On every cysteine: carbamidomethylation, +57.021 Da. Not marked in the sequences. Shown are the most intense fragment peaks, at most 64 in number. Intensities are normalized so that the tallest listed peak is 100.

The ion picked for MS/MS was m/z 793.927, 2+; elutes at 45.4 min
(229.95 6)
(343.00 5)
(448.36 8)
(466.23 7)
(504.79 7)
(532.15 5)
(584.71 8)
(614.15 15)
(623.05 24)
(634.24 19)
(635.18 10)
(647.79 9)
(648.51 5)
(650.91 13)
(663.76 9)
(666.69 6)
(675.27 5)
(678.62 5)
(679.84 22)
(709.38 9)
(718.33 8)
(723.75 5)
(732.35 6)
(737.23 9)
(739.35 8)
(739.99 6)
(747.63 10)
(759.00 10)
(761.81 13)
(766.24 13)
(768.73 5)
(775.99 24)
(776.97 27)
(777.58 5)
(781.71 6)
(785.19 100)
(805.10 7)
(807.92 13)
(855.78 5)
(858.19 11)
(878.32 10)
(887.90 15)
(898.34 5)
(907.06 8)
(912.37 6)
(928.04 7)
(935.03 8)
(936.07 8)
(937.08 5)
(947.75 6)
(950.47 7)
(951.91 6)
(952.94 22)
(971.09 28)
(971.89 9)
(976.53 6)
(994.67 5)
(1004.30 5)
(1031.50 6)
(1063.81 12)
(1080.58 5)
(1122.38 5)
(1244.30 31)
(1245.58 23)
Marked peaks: 448.36 is y3 +ICR, 634.24 is y4 +W, 1244.30 is y10, 229.95 is b2 +QT, 343.00 is b3 +L, 709.38 is b7-18, 1122.38 is b10-17, 623.05 is y10^2 or b6-17, 785.19 is precursor-18^2, 635.18 is y4 isotope
Putative IDs:
1. QTLPAESLIWICR (60%)
Precursor neutral mass: 1585.839 Da

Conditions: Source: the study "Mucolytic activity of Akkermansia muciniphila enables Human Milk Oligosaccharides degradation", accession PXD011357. Source species: Akkermansia muciniphila ATCC BAA-835. Sample conditions: strain: Muc T (ATCC BAA-835); material: cells; genotype: wild type; medium: basal medium with 0.5% purified mucin; time: 15 h. Enzyme used for proteolysis: trypsin. Instrument: LTQ Orbitrap (fragmentation by CID). Low-resolution MS/MS; allow 0.5 m/z on fragment masses.